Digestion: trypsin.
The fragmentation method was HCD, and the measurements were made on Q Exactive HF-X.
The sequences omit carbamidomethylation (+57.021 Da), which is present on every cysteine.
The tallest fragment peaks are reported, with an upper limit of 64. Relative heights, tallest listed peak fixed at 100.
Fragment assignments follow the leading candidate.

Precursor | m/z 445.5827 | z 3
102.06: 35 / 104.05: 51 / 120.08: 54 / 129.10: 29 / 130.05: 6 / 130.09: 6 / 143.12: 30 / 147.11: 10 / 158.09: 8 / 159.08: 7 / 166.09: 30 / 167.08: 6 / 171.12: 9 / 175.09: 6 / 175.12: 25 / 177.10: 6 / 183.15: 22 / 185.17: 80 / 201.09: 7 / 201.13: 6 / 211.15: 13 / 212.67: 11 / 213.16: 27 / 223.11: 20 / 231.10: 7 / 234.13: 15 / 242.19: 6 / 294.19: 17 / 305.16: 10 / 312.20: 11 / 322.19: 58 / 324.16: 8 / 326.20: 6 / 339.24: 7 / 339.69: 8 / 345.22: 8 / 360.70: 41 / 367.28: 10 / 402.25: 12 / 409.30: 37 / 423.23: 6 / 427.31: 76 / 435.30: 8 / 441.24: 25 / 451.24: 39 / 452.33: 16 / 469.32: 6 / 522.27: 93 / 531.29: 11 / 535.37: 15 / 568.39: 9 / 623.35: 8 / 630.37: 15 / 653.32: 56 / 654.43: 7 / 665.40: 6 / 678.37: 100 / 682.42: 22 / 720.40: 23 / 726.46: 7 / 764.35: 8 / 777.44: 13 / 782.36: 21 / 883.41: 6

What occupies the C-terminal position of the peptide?
R (arginine).

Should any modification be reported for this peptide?
Nope.

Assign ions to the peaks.
Imm-E 102.06
Imm-M 104.05
Imm-F 120.08
y1-NH3 158.09
y1 175.12
b2 242.19
internal-PIT-H2O 294.19
y2-NH3 305.16
internal-PIT 312.20
y2 322.19
b3 339.24
b4-NH3 435.30
internal-PITE 441.24
y3 451.24
b4 452.33
y4 522.27
b5-H2O 535.37
y5 653.32
a6 654.43
b6-NH3 665.40
b6 682.42
y6-H2O 764.35
y6 782.36
y7 883.41

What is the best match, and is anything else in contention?
KLPITEMAEFR (confident)